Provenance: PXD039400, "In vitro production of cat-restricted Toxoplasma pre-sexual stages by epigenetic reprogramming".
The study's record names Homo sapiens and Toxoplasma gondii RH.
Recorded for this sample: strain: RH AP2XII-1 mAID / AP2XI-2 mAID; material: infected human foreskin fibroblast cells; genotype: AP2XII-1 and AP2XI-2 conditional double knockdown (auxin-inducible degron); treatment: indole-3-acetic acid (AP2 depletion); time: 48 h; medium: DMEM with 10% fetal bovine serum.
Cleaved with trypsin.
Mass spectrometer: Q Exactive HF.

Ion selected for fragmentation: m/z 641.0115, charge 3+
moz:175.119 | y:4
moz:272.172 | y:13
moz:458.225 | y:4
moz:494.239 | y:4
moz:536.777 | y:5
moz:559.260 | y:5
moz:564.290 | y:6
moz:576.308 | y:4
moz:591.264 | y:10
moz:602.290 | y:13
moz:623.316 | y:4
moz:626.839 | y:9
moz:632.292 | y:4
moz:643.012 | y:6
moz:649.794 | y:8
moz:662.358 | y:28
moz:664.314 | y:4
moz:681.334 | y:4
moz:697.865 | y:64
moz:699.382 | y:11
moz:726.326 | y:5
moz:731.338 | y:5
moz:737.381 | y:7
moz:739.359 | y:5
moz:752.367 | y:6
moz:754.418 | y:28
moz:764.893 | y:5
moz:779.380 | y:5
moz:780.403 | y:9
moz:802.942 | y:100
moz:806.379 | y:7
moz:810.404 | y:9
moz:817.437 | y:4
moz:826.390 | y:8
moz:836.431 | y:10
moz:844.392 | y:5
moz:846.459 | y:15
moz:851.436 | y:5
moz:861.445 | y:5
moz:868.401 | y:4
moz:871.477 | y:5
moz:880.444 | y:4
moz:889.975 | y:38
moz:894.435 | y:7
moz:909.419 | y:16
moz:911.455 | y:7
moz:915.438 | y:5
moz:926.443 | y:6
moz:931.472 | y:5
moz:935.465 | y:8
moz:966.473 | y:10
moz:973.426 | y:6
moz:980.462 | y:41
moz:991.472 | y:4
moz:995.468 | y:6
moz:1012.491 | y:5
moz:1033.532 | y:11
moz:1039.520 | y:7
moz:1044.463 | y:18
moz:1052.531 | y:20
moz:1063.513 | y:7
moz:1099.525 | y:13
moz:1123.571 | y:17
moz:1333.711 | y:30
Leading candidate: AASSPLAATTPERPVAEPR - 99%
Formula: C82H137N25O28; Theoretical neutral mass: 1920.0065 Da; Mass error: +3.2 ppm; Explained intensity: 32%; Protein match: Tyrosine specific protein phosphatases domain-containing protein (TGRH88_000270, A0A7J6KEZ9); Position in protein: 551-569; Observed mass: 1920.013 Da
Ions assigned:
175.119 y1
272.172 y2
576.308 y10 2+
626.839 y11 2+
662.358 y12 2+
754.418 y14 2+
802.942 y15 2+
846.459 y16 2+
889.975 y17 2+